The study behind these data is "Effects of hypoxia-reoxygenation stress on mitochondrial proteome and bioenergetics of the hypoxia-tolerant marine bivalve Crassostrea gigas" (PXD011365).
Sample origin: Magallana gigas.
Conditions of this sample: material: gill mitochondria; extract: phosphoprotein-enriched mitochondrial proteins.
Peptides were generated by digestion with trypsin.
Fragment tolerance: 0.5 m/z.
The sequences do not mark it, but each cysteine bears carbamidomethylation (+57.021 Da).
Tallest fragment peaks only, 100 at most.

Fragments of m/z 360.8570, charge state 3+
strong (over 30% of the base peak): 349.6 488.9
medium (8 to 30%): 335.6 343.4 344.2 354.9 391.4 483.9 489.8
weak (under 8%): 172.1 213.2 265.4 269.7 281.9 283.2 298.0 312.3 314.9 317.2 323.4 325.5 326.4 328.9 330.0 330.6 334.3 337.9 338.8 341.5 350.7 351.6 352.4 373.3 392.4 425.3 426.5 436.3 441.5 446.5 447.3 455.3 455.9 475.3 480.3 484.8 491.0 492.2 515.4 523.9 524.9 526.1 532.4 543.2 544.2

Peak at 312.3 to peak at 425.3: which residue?
That is a gap of 113.0, so it matches leucine or isoleucine (L/I) (residue mass 113.1).

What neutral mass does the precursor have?
Mass (neutral) 1079.549 Da, computed as (m/z − 1.00728) × 3.

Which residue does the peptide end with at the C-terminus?
Arginine, written R.

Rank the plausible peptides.
- NGQNEIIHR	99%

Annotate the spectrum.
269.7 [y4++]; 283.2 [b3-NH3]; 312.3 [y2]; 334.3 [y5++]; 354.9 [parent-H2O+++]; 391.4 [y6++]; 425.3 [y3]; 455.3 [y7++]; 483.9 [y8++]; 543.2 [b5]; 544.2 [b5 iso1]

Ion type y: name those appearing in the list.
y2, y3, y4, y5, y6, y7 and y8.